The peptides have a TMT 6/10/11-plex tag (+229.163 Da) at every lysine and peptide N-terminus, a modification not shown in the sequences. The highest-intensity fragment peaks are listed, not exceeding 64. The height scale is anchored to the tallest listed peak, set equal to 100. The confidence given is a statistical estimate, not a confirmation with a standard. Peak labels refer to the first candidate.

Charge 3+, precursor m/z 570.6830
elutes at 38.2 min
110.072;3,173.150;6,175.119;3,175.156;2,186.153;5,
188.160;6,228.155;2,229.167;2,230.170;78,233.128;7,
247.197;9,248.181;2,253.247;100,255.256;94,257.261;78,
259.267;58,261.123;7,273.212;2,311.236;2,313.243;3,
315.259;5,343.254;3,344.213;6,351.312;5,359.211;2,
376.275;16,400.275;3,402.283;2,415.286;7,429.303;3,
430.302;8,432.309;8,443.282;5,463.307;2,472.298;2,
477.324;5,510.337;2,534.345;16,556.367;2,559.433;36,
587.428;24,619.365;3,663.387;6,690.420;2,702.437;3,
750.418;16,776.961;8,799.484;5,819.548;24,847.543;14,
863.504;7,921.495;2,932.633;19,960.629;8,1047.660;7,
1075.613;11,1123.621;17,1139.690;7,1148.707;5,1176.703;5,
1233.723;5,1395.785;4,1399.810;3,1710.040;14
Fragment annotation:
m/z 376.275: y1 +K
m/z 477.324: y2 +T
m/z 534.345: y3 +G
m/z 663.387: y4 +E
m/z 750.418: y5 +S
m/z 863.504: y6 +L
m/z 1123.621: y8 +PY
m/z 587.428: b1 +K
m/z 847.543: b3 +PY
m/z 960.629: b4 +L
m/z 1047.660: b5 +S
m/z 1176.703: b6 +E
m/z 1233.723: b7 +G
m/z 559.433: a1
m/z 819.548: a3
m/z 932.633: a4
m/z 1148.707: a6
m/z 1710.040: prec
m/z 230.170: whole tag
Possible sequences:
1. KPYLSEGTK (high)
Chemical formula: C70[13C]12H135N14[15N]3O21
Error: -3.5 ppm
Protein match: Universal stress protein (KIW84_043098, A0A9D4XHF0)
Residues: 87-95
Measured neutral mass: 1709.027 Da

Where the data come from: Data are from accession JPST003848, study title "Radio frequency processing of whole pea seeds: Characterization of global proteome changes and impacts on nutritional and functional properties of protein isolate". Sample origin: Lathyrus oleraceus subsp. oleraceus. The sample: material: seed protein isolate. Protease: trypsin. The spectra were recorded on Q Exactive.